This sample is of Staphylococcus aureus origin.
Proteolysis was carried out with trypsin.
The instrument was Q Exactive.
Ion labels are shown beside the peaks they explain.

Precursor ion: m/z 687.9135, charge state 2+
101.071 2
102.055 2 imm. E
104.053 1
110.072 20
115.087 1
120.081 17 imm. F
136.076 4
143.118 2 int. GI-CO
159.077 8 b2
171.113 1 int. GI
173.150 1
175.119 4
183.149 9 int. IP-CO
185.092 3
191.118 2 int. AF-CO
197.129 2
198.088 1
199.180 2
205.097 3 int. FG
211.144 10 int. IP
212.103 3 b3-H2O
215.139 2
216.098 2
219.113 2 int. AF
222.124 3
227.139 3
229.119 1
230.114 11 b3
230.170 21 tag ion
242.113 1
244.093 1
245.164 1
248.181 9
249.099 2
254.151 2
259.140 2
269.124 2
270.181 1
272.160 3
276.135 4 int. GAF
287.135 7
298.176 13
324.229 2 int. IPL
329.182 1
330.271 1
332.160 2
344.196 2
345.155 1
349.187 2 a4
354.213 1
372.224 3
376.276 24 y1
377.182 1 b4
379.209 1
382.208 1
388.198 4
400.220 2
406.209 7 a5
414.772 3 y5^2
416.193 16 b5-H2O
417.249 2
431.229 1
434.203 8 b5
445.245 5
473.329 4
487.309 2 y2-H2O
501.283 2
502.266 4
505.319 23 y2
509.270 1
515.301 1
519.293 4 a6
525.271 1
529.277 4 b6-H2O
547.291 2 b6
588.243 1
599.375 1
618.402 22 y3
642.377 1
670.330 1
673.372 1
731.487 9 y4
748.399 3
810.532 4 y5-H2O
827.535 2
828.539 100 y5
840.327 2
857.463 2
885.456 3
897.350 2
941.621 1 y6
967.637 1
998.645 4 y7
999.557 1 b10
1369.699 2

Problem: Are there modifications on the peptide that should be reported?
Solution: Yes, modified as follows: a TMT 6/10/11-plex tag on K11.

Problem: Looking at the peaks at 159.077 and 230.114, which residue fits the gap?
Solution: That is a gap of 71.037, so it matches alanine (A) (residue mass 71.037).

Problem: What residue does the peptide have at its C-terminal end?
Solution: That is lysine (K).

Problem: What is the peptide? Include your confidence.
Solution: TGAFGIPLIEK[TMT6plex] (confidence 0.99)